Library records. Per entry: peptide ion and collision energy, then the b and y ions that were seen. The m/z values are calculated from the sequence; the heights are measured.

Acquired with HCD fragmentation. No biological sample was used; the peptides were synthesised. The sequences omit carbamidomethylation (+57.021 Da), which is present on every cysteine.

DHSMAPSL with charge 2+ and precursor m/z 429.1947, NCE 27
110.071 1 Imm-H
132.102 30 y1
219.134 11 y2
253.093 21 b2
271.605 1 b5 2+
316.187 19 y3
320.131 3 b6 2+
340.125 14 b3
363.647 1 b7 2+
387.224 1 y4
471.166 24 b4
542.203 100 b5
639.255 3 b6
726.288 11 b7

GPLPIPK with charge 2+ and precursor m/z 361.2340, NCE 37
147.113 14 y1
155.081 44 b2
227.655 1 y4 2+
244.166 100 y2
268.166 1 b3
332.723 1 y6 2+
357.250 2 y3
365.218 1 b4
454.302 4 y4
478.302 1 b5
567.386 1 y5

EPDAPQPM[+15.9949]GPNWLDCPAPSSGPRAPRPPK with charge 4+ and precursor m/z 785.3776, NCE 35
147.113 6 y1
171.113 5 y3 2+
227.103 4 b2
244.166 12 y2
249.163 4 y4 2+
341.218 10 y3
413.167 6 b4
497.319 15 y4
623.854 18 y12 2+
638.278 16 b6
659.373 10 y13 2+
707.899 100 y14 2+
787.915 67 y15 2+
834.411 5 y23 3+
845.428 63 y16 2+
901.970 23 y17 2+
995.010 5 y18 2+
1129.068 5 y21 2+
1150.483 4 b11

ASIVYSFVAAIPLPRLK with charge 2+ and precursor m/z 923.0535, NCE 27
147.113 1 y1
260.197 1 y2
272.160 9 b3
371.229 14 b4
416.298 1 y3
513.351 16 y4
534.292 5 b5
612.895 1 y11 2+
621.324 3 b6
626.435 3 y5
656.411 3 y12 2+
723.488 100 y6
737.943 11 y13 2+
768.393 4 b7
787.477 11 y14 2+
836.572 26 y7
844.019 3 y15 2+
867.461 7 b8
887.535 2 y16 2+
907.609 35 y8
938.498 9 b9
978.646 51 y9
1009.535 17 b10
1077.714 31 y10
1122.619 9 b11
1224.783 19 y11
1311.815 33 y12
1474.878 28 y13
1573.946 5 y14
1698.994 1 b16

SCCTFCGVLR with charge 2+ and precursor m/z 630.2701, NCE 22
175.119 10 y1
248.070 61 b2
288.203 14 y2
408.101 8 b3
444.293 18 y4
506.739 25 y8 2+
586.754 22 y9 2+
604.324 24 y5
751.392 27 y6
852.440 37 y7
972.337 8 b8
1012.470 100 y8

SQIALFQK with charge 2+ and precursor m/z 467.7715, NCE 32
147.113 9 y1
216.098 100 b2
268.166 1 y4 2+
275.171 19 y2
303.684 1 y5 2+
329.182 9 b3
360.226 1 y6 2+
400.219 3 b4
422.240 32 y3
513.303 1 b5
535.324 18 y4
606.361 43 y5
660.372 1 b6
719.445 47 y6
847.504 1 y7

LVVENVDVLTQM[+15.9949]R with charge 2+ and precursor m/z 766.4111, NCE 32
175.119 32 y1
213.160 100 b2
312.228 12 b3
322.154 10 y2
441.271 12 b4
551.261 27 y4
555.314 12 b5
654.382 11 b6
664.345 34 y5
763.413 25 y6
769.409 10 b7
878.440 54 y7
977.508 18 y8
1091.551 35 y9
1220.594 26 y10
1319.662 14 y11

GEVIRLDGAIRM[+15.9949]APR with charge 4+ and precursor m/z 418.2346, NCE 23
175.119 1 y1
187.071 12 b2
278.166 1 b5 2+
286.140 2 b3
334.708 1 b6 2+
380.218 1 y6 2+
394.231 1 b11 3+
399.224 1 b4
415.737 1 y7 2+
424.572 7 y11 3+
444.248 6 y8 2+
462.266 35 y12 3+
495.289 100 y13 3+
501.761 2 y9 2+
538.303 1 y14 3+
558.303 1 y10 2+

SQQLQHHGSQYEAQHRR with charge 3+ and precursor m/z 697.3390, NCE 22
175.119 16 y1
216.098 36 b2
334.191 29 y5 2+
344.156 28 b3
457.241 14 b4
585.299 14 b5
616.300 51 y10 2+
684.829 75 y11 2+
722.358 20 b6
753.359 93 y12 2+
817.388 60 y13 2+
859.417 18 b7
873.930 43 y14 2+
937.959 100 y15 2+
958.449 23 b16 2+